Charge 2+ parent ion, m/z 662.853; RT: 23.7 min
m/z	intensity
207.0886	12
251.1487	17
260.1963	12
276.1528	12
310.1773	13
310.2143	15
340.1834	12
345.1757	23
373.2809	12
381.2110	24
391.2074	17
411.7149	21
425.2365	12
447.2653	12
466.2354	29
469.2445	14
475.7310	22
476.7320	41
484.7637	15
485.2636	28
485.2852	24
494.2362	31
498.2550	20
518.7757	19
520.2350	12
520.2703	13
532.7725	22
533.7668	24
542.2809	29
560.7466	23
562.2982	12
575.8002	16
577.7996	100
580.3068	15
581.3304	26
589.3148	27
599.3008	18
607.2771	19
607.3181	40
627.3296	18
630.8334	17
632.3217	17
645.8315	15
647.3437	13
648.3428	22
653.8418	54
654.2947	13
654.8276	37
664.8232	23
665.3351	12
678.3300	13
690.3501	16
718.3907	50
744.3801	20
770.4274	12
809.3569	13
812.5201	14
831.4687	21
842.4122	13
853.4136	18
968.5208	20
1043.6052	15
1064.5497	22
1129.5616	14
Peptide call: AVADHLHLSSFK, 99%
Formula: C60H93N17O17
Bond coverage: 8 of 11
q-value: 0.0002
Peaks accounted for:
381.21: y3
581.33: y5
718.39: y6
831.47: y7
968.52: y8
484.76: y8++
542.28: y9++
577.80: y10++
627.33: y11++
494.24: b5
607.32: b6
744.38: b7
533.77: y9-NH3++
589.31: b6-H2O
653.84: prec-H2O++

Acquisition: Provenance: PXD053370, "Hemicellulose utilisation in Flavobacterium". This one is from Flavobacterium sp. F52. Recorded for this sample: material: whole cells; medium: minimal A medium with glucose. Protease for the digest: trypsin. Which instrument? Orbitrap Fusion.